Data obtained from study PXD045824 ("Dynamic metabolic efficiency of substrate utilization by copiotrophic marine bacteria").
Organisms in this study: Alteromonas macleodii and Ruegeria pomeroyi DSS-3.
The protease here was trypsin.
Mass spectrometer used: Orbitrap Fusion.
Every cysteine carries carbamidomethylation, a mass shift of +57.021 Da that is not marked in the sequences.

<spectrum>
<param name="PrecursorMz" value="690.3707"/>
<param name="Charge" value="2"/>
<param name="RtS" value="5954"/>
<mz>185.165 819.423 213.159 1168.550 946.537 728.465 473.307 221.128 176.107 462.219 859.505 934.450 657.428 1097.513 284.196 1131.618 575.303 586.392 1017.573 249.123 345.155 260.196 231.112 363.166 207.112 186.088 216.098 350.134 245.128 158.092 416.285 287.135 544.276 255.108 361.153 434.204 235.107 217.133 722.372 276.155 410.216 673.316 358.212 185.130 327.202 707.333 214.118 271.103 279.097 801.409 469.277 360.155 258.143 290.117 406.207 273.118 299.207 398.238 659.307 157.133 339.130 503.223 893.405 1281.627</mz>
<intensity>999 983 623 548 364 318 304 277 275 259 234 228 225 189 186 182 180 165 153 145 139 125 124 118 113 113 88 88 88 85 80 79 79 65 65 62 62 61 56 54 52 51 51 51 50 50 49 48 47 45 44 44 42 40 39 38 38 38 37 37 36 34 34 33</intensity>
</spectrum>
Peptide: FTNASMAAIGGVLK
Confidence in the match: 0.99
Modified residues: none
Monoisotopic mass: 1378.7279 Da
Precursor error: -0.7 ppm
Intensity explained: 36%
Bonds covered: 10 of 13
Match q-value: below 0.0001
Taxon: Ruegeria pomeroyi
Peak identities:
214.118	internal-GGV
221.128	a2
231.112	b2-18
249.123	b2
255.108	internal-NAS-18
260.196	y2
273.118	internal-NAS
287.135	internal-TNA
290.117	internal-ASM
327.202	internal-IGGV
345.155	b3-18
361.153	internal-ASMA
363.166	b3
406.207	a4
416.285	y4
434.204	b4
473.307	y5
503.223	b5-18
586.392	y6
657.428	y7
728.465	y8
859.505	y9
946.537	y10
1017.573	y11
1131.618	y12
Further peaks fit a co-eluting peptide: VIAYDPFLGEEK [z=2] - b2 213.159, y2 276.155, b3 284.196, y4 462.219, y5 575.303, y6 722.372, y7 819.423, y8 934.450, y9 1097.513, y10 1168.550, y11 1281.627